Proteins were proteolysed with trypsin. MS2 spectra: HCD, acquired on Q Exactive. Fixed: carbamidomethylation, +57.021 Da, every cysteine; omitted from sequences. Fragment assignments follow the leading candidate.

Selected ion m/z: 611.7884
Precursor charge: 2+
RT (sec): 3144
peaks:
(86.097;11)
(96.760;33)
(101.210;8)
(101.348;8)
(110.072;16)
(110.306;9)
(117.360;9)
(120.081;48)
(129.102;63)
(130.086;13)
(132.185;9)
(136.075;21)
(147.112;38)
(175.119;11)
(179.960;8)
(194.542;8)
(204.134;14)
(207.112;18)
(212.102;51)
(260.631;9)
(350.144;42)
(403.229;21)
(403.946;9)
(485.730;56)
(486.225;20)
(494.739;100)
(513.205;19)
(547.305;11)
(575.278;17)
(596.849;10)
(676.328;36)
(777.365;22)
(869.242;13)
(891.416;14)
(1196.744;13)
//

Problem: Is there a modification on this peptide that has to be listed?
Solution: No, there is none to report.

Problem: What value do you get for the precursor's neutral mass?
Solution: Result 1221.562 Da; calc: (m/z − 1.00728) × 2.

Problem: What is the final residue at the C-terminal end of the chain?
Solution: Lysine (K)

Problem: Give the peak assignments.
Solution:
147.112 y1
204.134 y2
403.229 y5
575.278 y7
676.328 y8
777.365 y9
891.416 y10
494.739 y11^2
129.102 y1-H2O
130.086 y1-NH3
485.730 y11-H2O^2
486.225 y11-NH3^2
207.112 a2
212.102 int PN
120.081 imm(F)

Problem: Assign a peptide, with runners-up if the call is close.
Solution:
  FSPNTTGDGAAGK	secure, 99%

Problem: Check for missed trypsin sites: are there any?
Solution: No missed sites.

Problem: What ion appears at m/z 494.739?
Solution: The peak at m/z 494.739 is y11^2: the last 11 residues (PNTTGDGAAGK), charge 2+.

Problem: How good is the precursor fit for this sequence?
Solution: Calc. m/z 611.7886, error -0.3 ppm.

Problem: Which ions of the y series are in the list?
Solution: y1, y2, y5, y7, y8, y9, y10 and y11.